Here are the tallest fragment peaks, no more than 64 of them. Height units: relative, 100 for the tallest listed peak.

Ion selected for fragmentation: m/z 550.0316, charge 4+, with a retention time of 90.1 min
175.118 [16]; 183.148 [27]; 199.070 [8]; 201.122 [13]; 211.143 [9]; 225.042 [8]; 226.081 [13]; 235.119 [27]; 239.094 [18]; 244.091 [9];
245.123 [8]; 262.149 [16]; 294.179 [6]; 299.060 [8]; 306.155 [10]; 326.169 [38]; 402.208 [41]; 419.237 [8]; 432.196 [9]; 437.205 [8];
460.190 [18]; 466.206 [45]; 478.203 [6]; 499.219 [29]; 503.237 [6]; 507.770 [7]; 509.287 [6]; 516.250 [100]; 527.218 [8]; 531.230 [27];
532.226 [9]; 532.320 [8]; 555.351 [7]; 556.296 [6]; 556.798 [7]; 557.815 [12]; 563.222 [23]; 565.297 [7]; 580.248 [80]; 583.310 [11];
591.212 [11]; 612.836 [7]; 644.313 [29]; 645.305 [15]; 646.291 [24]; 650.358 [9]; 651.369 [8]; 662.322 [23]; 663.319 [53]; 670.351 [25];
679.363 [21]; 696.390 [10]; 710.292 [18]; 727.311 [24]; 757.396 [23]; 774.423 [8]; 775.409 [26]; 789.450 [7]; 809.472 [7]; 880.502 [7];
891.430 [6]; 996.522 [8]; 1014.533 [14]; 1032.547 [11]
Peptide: ENPHAIIKEPIDIFNGM[Oxidation]SR
Probability: 99%
Formula: C96H153N27O30S
Matched intensity: 76%
Bond coverage: 12 of 18
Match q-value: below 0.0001
Peak assignments: 516.250 = y(5)-CH4SO; 580.248 = y(5); 663.319 = y(6)-CH4SO; 466.206 = y(4); 402.208 = y(4)-CH4SO; 326.169 = internal PID; 644.313 = b(6)-H2O; 531.230 = b(5)-H2O; 235.119 = internal PH; 183.148 = internal PI-CO; 775.409 = b(7); 670.351 = b(12)-H2O++; 727.311 = y(6); 563.222 = y(5)-NH3; 757.396 = b(7)-H2O; 662.322 = b(6); 679.363 = b(12)++; 460.190 = b(4)-H2O; 710.292 = y(6)-NH3; 175.118 = y(1); 262.149 = y(2); 645.305 = b(6)-NH3; 1014.533 = b(9)-H2O; 226.081 = b(2)-H2O; 1032.547 = b(9); 306.155 = internal PHA; 244.091 = b(2); 211.143 = internal PI; 532.320 = internal PHAII; 419.237 = internal PHAI; 245.123 = y(2)-NH3; 507.770 = b(9)-H2O++; 556.798 = b(10)-H2O++ M+1; 612.836 = b(11)-H2O++; 565.297 = b(10)++; 478.203 = b(4); 556.296 = b(10)-H2O++; 891.430 = y(8)-CH4SO

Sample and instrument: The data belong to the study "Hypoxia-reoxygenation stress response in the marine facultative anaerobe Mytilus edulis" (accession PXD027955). Organism: Mytilus edulis. Sample details: material: digestive gland mitochondria; extract: phosphoprotein enrichment; treatment: hypoxia-reoxygenation (10 min anoxia, 15 min reoxygenation). Protease for the digest: trypsin. The data come from Q Exactive.